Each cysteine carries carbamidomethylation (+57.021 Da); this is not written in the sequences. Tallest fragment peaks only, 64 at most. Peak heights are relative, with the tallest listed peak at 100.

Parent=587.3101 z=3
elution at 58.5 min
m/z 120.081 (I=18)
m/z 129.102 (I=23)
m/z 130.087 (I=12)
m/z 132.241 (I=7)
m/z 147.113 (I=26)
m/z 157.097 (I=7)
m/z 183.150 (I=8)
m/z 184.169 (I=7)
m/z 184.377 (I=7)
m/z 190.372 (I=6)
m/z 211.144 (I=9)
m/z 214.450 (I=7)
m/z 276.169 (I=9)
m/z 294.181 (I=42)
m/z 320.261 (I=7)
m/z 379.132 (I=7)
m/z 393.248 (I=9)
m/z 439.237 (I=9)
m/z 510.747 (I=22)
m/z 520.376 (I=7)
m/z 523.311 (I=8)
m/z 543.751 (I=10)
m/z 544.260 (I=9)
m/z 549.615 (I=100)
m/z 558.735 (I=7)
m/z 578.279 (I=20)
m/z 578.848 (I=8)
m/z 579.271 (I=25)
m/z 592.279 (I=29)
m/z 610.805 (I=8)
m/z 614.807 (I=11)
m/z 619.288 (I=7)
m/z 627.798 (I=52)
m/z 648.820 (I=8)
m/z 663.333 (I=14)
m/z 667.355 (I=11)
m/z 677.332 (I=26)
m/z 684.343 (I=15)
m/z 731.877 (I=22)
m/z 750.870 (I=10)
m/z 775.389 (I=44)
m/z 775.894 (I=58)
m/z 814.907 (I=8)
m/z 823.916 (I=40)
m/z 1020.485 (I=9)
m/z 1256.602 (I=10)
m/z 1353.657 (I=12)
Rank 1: LPSELRQGHDYAVFK
Posterior probability: 99%
Chemical formula: C80H122N22O23; Calculated mass: 1758.9053 Da; Precursor error: +1.8 ppm; Share of listed intensity explained: 56%; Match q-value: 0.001; Precursor neutral mass: 1758.908 Da; Residues whose order the peaks leave open: R6-Y11
Peak annotations: 549.615 = y14(3+), 775.894 = y13(2+) iso1, 775.389 = y13(2+), 294.181 = y2, 823.916 = y14(2+), 147.113 = y1, 129.102 = y1-H2O, 731.877 = y12(2+), 120.081 = imm(F), 684.343 = b12(2+), 130.087 = y1-NH3, 667.355 = y11(2+), 211.144 = b2, 276.169 = y2-H2O, 393.248 = y3, 648.820 = b11(2+), 610.805 = y10(2+), 814.907 = y14-H2O(2+), 183.150 = a2

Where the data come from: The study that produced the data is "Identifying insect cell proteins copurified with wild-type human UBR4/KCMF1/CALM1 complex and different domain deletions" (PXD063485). The sample derives from Trichoplusia ni. The digest was prepared with trypsin. For these measurements the instrument was Orbitrap Exploris 480 and fragmentation was done by HCD.